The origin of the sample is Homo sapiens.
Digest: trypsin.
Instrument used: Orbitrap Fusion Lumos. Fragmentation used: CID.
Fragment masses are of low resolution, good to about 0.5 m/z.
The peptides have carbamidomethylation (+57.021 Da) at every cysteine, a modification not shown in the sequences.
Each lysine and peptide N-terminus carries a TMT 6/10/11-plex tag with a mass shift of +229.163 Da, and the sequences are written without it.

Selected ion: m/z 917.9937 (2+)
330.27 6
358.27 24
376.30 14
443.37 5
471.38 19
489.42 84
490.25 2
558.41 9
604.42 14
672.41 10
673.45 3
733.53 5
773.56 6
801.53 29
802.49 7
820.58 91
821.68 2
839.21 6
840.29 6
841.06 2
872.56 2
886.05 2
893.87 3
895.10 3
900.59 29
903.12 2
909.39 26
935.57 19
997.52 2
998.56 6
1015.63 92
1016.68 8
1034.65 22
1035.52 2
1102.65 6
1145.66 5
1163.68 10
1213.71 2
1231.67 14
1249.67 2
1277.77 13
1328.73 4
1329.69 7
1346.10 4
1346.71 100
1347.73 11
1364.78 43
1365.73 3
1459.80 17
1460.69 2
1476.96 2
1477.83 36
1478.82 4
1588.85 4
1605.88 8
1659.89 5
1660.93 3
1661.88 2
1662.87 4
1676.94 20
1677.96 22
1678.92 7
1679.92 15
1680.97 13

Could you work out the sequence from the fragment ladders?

Since the precursor at m/z 917.9937 has charge 2+, its neutral mass is 1833.973 Da.

y series, C-terminal residue first, counted from water plus a proton (19.018):
y1 376.30: +357.28 = K(+229.16)
y2 489.42: +113.12 = L/I
y3 604.42: +115.00 = D
y4 733.53: +129.11 = E
y5 820.58: +87.05 = S
y6 935.57: +114.99 = D
y7 1034.65: +99.08 = V
y8 1163.68: +129.03 = E
y9 1277.77: +114.09 = N
y10 1364.78: +87.01 = S
y11 1477.83: +113.05 = L/I
Intact peptide (MH+) less the final y ion: 357.15 = Q with the terminal +229.16

The b ladder begins at 1.007 (a proton) and is read from the N-terminus:
b1 358.27: +357.26 = Q with the terminal +229.16
b2 471.38: +113.11 = L/I
b3 558.41: +87.03 = S
b4 672.41: +114.00 = N
b5 801.53: +129.12 = E
b6 900.59: +99.06 = V
b7 1015.63: +115.04 = D
b8 1102.65: +87.02 = S
b9 1231.67: +129.02 = E
b10 1346.71: +115.04 = D
b11 1459.80: +113.09 = L/I
MH+ - H2O - last b ion: 357.17 = K(+229.16)

This spectrum was matched to QISNEVDSEDLK, which has a computed mass of 1833.973 Da. The mass differences alone cannot distinguish L from I.

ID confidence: 0.99
Peak annotations: 330.27 -> a(1), 358.27 -> b(1), 376.30 -> y(1), 443.37 -> a(2), 471.38 -> b(2), 489.42 -> y(2), 490.25 -> y(2) M+1, 558.41 -> b(3), 604.42 -> y(3), 672.41 -> b(4), 673.45 -> b(4) M+1, 733.53 -> y(4), 773.56 -> a(5), 801.53 -> b(5), 820.58 -> y(5), 821.68 -> y(5) M+1, 872.56 -> a(6), 900.59 -> b(6), 909.39 -> precursor-H2O++, 935.57 -> y(6), 997.52 -> b(7)-H2O, 998.56 -> b(7)-NH3, 1015.63 -> b(7), 1016.68 -> b(7) M+1, 1034.65 -> y(7), 1035.52 -> y(7) M+1, 1102.65 -> b(8), 1145.66 -> y(8)-H2O, 1163.68 -> y(8), 1213.71 -> b(9)-H2O, 1231.67 -> b(9), 1277.77 -> y(9), 1328.73 -> b(10)-H2O, 1329.69 -> b(10)-NH3, 1346.71 -> b(10), 1364.78 -> y(10), 1365.73 -> y(10) M+1, 1459.80 -> b(11), 1460.69 -> b(11) M+1, 1477.83 -> y(11), 1478.82 -> y(11) M+1